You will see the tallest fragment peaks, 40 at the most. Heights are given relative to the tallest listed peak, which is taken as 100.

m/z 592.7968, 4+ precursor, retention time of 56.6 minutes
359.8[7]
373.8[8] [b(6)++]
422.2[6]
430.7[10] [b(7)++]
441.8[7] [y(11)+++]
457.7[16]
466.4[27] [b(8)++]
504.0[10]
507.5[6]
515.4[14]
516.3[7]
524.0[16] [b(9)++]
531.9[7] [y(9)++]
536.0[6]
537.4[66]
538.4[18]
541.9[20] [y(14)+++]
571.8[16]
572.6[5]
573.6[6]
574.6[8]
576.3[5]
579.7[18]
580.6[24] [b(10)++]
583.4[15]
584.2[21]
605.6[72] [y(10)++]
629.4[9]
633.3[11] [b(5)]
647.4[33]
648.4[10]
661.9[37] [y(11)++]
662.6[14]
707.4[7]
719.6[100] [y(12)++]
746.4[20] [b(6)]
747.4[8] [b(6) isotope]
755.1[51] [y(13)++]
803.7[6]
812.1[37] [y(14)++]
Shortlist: {"ARFEELNADLFRGTM[+15.9949]EPVEK": "fairly confident, 90%"}
Mods: oxidation on M15
Elemental formula: C103H162N28O34S
Theoretical neutral mass: 2367.1529 Da
Error: +2.2 ppm
Bonds covered: 7 of 19
Neutral mass: 2367.158 Da

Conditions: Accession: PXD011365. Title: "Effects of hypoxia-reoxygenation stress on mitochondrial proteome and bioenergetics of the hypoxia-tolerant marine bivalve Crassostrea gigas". Taxonomy: Magallana gigas. Sample conditions: material: gill mitochondria. The peptides come from proteins digested with trypsin. The fragmentation method was CID. MS2 resolution: low (0.5 m/z tolerance).